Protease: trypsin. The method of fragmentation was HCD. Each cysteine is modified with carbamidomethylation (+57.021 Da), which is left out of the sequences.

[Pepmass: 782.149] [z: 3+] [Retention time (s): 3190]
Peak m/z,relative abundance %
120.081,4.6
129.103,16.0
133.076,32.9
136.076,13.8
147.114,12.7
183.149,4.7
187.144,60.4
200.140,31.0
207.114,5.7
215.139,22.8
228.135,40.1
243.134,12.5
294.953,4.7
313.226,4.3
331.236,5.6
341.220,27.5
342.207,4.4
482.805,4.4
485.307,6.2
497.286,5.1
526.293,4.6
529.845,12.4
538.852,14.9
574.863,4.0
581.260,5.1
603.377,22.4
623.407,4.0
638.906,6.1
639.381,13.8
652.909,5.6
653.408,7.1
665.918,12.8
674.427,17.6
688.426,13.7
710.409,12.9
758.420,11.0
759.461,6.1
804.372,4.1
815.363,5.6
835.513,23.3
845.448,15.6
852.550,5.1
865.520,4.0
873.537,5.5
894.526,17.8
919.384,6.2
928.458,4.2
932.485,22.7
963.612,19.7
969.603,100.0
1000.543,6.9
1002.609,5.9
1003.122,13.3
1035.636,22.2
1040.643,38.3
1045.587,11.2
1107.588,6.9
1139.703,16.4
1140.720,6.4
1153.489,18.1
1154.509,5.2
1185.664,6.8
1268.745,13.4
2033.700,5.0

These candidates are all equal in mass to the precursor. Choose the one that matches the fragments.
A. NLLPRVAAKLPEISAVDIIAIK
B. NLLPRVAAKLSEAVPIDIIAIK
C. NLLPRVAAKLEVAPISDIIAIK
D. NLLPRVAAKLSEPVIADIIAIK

Best fit: C

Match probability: 99%
Identified fragments: y9 (969.603), b2 (228.135), y10 (1040.643), a2 (200.140), b3 (341.220), b8 (835.513), int LE-CO (215.139), b11 2+ (603.377), b9 (963.612), b17 2+ (894.526), y11 (1139.703), y1-H2O (129.103), b10 2+ (538.852), b13 2+ (688.426), y12 (1268.745), y1 (147.114), int LE (243.134), b10-H2O 2+ (529.845), b12 2+ 13C (653.408), y9 2+ (485.307), y7 (759.461), y19 2+ (1002.609), y3 (331.236), b12 2+ (652.909), int PISDI (526.293), a3 (313.226)